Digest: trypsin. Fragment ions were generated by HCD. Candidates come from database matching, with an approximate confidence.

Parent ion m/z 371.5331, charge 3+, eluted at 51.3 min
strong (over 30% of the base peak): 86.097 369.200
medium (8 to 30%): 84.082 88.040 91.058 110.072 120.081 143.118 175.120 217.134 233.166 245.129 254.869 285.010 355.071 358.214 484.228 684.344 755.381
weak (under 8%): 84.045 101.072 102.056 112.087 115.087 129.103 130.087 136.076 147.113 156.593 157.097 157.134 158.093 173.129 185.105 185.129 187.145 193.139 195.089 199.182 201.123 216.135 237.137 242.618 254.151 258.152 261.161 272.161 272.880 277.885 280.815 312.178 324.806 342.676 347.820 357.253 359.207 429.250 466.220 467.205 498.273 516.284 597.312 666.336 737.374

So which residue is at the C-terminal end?
Arginine (R).

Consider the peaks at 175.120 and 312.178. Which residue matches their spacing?
A gap of 137.058 fits histidine (H), residue mass 137.059.

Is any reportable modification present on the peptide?
None to report.

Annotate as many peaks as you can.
{"y1 +R": 175.120, "y2 +H": 312.178, "y2++": 156.593, "y3 +G": 369.200, "y3++": 185.105, "y4 +D": 484.228, "y4++": 242.618, "y5 +L": 597.312, "y6 +S": 684.344, "y6++": 342.676, "y7 +A": 755.381, "b2 +PF": 245.129, "b3 +L": 358.214, "b4 +A": 429.250, "b5 +S": 516.284, "y1-NH3": 158.093, "y4-H2O": 466.220, "y4-NH3": 467.205, "y6-H2O": 666.336, "y7-H2O": 737.374, "b5-H2O": 498.273, "a2": 217.134, "internal LA-CO": 157.134, "internal SL-CO": 173.129, "internal LA": 185.129, "internal GH": 195.089, "internal SL": 201.123, "internal FL-CO": 233.166, "internal LAS-H2O": 254.151, "internal FL": 261.161, "internal LAS": 272.161, "immonium L/I": 86.097, "immonium D": 88.040, "immonium H": 110.072, "immonium R-NH3": 112.087, "immonium F": 120.081}

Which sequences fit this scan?
PFLASLDGHR [confident]